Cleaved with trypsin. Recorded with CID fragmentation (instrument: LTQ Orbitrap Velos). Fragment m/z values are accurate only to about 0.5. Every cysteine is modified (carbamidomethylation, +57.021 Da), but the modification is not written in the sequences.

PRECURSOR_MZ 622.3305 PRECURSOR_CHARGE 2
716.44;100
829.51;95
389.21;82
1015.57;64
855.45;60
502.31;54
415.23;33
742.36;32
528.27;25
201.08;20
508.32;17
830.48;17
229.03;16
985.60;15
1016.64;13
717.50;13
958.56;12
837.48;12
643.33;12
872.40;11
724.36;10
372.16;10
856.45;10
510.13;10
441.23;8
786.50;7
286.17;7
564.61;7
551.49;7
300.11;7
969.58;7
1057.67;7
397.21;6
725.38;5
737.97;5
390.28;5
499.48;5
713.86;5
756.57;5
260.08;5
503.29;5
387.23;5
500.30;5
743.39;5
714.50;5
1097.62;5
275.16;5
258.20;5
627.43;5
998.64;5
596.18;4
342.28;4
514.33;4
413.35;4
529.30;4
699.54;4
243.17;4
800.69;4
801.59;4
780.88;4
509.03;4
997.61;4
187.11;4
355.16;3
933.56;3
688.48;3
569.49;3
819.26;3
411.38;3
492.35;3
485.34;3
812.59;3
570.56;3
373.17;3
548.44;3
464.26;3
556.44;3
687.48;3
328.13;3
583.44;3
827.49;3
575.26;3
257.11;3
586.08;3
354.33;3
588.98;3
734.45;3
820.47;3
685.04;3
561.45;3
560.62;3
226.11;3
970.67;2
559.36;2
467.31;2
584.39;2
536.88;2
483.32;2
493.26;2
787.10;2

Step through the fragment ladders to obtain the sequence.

Converting the precursor at m/z 622.3305 (2+) to neutral mass gives 1242.646 Da.

Reading the y ions from the C-terminus, with water plus a proton (19.018) as the start:
y2 275.16: +256.14 = tentatively K/Q + K/Q
y3 389.21: +114.05 = N
y4 502.31: +113.10 = L/I
y6 716.44: +214.13 = a gap that may be D + V, or L/I + T (this step gives no order)
y7 829.51: +113.07 = L/I
y8 958.56: +129.05 = E
y9 1015.57: +57.01 = G
Remainder from the last y ion to MH+: 228.08 = a gap that may be D + L/I, or E + V, or M + P, or N + N (this step gives no order)

From a start of one proton (1.007), the b ions read from the N-terminal end:
b2 229.03: +228.02 = a gap that may be D + L/I, or E + V, or M + P, or N + N (this step gives no order)
b3 286.17: +57.14 = G
b4 415.23: +129.06 = E
b5 528.27: +113.04 = L/I
b6 643.33: +115.06 = D
b7 742.36: +99.03 = V
b8 855.45: +113.09 = L/I
b9 969.58: +114.13 = N
b10 1097.62: +128.04 = K/Q
Last b ion to MH+ minus water: 128.02 = K/Q

Combined: [228.02 Da]GELDVLN(K/Q)(K/Q). These steps give only the mass of each gap. L stands for leucine or isoleucine, which have the same mass.

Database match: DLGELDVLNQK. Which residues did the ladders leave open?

228.02 Da is DL, whose residues add up to 228.111.
Whole peptide: calculated 1242.646 Da, measured 1242.646.

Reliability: 99%
Peak annotations: 201.08 a2, 229.03 b2, 275.16 y2, 286.17 b3, 372.16 y3-NH3, 373.17 y3-NH3 13C, 387.23 a4, 389.21 y3, 390.28 y3 13C, 397.21 b4-H2O, 415.23 b4, 485.34 y4-NH3, 502.31 y4, 503.29 y4 13C, 508.32 y9²⁺, 510.13 b5-H2O, 528.27 b5, 529.30 b5 13C, 643.33 b6, 716.44 y6, 717.50 y6 13C, 724.36 b7-H2O, 725.38 b7-H2O 13C, 742.36 b7, 743.39 b7 13C, 829.51 y7, 830.48 y7 13C, 837.48 b8-H2O, 855.45 b8, 856.45 b8 13C, 958.56 y8, 969.58 b9, 970.67 b9 13C, 997.61 y9-H2O, 1015.57 y9, 1016.64 y9 13C, 1097.62 b10